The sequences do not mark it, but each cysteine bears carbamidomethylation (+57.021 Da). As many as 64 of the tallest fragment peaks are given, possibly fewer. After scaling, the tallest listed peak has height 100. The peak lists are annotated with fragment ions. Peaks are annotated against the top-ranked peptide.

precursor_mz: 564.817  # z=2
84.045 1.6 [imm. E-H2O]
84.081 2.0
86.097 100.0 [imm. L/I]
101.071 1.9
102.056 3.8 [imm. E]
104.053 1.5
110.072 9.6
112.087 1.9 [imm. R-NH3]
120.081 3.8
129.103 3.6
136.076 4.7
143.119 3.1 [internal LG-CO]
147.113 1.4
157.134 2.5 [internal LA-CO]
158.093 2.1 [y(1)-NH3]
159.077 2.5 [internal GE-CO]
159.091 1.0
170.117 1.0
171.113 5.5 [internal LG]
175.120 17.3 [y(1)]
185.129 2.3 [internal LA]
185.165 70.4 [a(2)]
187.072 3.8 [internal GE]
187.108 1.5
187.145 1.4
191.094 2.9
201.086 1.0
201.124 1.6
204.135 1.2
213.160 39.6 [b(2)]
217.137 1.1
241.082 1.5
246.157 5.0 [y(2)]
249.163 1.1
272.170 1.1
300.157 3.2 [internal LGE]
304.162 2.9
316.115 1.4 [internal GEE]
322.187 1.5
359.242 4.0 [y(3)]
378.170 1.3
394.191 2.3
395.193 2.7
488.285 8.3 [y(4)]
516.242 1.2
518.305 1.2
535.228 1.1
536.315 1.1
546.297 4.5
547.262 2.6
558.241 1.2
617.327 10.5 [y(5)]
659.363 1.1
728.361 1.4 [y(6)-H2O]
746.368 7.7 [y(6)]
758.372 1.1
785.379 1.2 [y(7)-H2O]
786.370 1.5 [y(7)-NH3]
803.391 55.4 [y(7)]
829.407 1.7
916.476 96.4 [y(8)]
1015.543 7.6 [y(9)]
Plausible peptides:
#1 IVLGEEELAR - 0.99
PTMs: none
Chemical formula: C49H85N13O17
Monoisotopic mass: 1127.6186 Da
Intensity explained: 86%
Bonds covered: 9 of 9
Taxon: Streptomyces rimosus
Measured neutral mass: 1127.619 Da
Residues the ladder does not order: none

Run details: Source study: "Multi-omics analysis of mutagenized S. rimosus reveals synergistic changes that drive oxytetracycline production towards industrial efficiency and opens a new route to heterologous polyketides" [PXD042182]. Sample species: Streptomyces rimosus subsp. rimosus. The sample: material: cells. The protein sample was treated with trypsin for digestion. The peptides were measured on Q Exactive HF. Where isotope peaks gave a fragment's charge, it was converted to its singly charged m/z.